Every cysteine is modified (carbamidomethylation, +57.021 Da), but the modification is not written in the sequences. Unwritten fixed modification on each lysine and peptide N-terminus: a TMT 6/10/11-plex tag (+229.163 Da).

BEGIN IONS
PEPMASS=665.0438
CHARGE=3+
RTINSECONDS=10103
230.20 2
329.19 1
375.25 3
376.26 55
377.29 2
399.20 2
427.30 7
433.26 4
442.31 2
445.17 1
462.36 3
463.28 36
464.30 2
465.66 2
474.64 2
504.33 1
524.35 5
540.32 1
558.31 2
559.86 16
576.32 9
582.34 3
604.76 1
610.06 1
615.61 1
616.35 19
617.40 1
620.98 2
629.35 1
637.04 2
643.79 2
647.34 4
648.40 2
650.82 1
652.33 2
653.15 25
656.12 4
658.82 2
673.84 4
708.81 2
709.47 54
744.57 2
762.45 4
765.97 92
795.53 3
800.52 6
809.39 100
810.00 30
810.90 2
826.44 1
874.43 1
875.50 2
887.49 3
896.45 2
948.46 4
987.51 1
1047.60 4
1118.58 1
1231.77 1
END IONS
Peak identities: 376.26: y1, 377.29: y1 iso1, 463.28: y2, 464.30: y2 iso1, 474.64: b7^2, 524.35: b8^2, 559.86: b9^2, 576.32: y3, 616.35: b10^2 or b4-17, 647.34: y4, 648.40: y4 iso1, 673.84: b11^2, 709.47: b12^2, 762.45: y5, 765.97: b13^2, 795.53: y13^2, 800.52: b14-18^2, 809.39: b14^2, 875.50: y6, 948.46: b7, 1047.60: b8, 1118.58: b9
Candidate: SSTQDTVVALDALSK
Assignment confidence: 99%
Modified residues: only the fixed ones
Molecular formula: C80[13C]8H151N19[15N]2O30
Precursor mass error: -2.5 ppm
Intensity explained: 77%
Precursor neutral mass: 1992.110 Da
Peptide ends: one end was not made by the enzyme
Stretches of unproven order: S1-S2, T3-V7

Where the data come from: Organism(s): Rattus norvegicus. Sample details: strain: Han Wistar (RjHan:WI); time: 12 weeks on diet; diet: CDAA and CSAA animals mixed in one TMT plex. Proteins were cut into peptides with trypsin. How were the spectra acquired? On Orbitrap Fusion Lumos, using CID. MS2 resolution: low (0.5 m/z tolerance).